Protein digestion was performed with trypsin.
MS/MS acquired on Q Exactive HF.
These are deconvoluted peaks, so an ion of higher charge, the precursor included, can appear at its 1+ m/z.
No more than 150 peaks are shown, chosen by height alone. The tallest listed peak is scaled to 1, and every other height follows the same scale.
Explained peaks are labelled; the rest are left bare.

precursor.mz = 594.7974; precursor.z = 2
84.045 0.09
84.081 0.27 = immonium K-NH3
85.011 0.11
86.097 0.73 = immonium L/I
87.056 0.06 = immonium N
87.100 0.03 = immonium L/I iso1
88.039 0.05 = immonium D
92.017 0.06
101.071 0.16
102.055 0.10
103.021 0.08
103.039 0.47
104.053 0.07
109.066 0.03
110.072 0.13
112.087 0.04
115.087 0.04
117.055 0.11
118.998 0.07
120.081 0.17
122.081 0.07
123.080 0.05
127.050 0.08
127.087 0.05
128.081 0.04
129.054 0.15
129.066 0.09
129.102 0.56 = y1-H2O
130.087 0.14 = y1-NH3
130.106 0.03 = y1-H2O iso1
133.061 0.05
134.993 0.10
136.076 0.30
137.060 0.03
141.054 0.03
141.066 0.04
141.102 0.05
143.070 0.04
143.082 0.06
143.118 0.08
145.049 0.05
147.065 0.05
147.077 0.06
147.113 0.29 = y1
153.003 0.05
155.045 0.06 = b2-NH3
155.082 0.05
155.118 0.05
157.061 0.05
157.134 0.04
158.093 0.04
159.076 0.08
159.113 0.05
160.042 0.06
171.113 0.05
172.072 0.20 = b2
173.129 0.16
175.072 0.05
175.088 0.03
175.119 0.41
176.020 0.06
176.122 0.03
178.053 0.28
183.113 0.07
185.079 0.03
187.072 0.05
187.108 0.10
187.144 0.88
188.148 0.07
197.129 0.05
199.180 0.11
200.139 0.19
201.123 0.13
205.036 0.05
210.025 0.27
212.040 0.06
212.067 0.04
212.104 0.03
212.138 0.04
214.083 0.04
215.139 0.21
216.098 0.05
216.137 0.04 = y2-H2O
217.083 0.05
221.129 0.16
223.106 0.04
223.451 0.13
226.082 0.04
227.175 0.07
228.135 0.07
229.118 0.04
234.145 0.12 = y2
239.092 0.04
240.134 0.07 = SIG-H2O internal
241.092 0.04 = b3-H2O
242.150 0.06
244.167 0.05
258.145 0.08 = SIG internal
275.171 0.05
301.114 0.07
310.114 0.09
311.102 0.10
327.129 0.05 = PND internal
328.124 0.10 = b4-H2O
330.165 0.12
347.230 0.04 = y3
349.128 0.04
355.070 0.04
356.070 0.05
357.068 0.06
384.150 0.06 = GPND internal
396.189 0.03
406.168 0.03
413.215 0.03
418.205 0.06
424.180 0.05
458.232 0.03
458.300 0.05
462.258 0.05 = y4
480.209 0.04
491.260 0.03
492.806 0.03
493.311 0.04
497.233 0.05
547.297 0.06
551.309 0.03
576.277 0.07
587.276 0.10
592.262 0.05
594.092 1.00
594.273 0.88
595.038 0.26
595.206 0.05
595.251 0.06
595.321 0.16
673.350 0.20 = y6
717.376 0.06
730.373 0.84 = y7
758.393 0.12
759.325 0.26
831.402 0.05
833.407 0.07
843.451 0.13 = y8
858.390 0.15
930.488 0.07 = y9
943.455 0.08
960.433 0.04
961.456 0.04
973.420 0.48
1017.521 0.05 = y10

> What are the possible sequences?
GNSSIGPNDLSK (very high)